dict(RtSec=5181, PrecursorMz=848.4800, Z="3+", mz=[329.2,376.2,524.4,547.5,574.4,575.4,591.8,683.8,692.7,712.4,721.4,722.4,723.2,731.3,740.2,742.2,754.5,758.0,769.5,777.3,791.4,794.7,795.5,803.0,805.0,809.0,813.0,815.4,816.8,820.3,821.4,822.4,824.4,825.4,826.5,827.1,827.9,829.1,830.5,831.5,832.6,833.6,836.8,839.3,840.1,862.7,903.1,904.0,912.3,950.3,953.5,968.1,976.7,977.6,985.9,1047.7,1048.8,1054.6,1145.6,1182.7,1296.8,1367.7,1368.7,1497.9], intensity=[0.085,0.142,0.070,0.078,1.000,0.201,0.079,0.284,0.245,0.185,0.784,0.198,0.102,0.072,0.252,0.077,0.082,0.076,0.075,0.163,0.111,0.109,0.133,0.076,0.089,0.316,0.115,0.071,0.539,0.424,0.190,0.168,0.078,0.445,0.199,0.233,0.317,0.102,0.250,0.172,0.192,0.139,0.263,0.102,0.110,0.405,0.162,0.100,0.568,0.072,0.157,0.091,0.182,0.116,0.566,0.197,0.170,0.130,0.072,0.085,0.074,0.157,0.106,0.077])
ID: (tmt)-ASPNLIGATGANSLGK(ac)VM(ox)PTK(tmt)
Assignment confidence: near certain
Formula: C105[13C]8H193N27[15N]2O34S
Theoretical neutral mass: 2542.4195 Da
Error: -0.5 ppm
Intensity explained: 49%
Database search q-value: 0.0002
Protein match: Myocyte-specific enhancer factor 2A (MEF2A, Q02078)
Protein positions: 234-254
Taxon: Homo sapiens
Precursor neutral mass: 2542.418 Da
Residues whose order the peaks leave open: A1-L5, G7-A8, G10-A11, G15-K16, P19-T20
What each peak is: y1 (376.2), y7^2 (524.4), b10-18^2 (547.5), y3 (574.4), y3 iso1 (575.4), b11^2 (591.8), b13^2 (692.7), b5 (712.4), y4 (721.4), y4 iso1 (722.4), b6 (825.4), b6 iso1 (826.5), b16^2 (862.7), b17-18^2 (903.1), b17^2 (912.3), b8 (953.5), b18-18^2 (976.7), b18^2 (985.9), y7 (1047.7), b9 (1054.6), b11 (1182.7), b12 (1296.8)

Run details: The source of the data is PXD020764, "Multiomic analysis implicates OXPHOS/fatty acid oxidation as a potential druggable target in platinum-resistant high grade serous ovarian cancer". The sample comes from Homo sapiens. Sample details: material: cells; health: high grade serous ovarian cancer; extract: acetyl-lysine peptide enrichment (acetylome); multiplexed conditions: cell line pairs (platinum-sensitive and resistant), carboplatin 8 h, 24 h or vehicle, plus bridge channel. The peptides come from proteins digested with trypsin. How were the spectra acquired? On Orbitrap Fusion, using CID. Expect fragment mass errors of up to 0.5 m/z.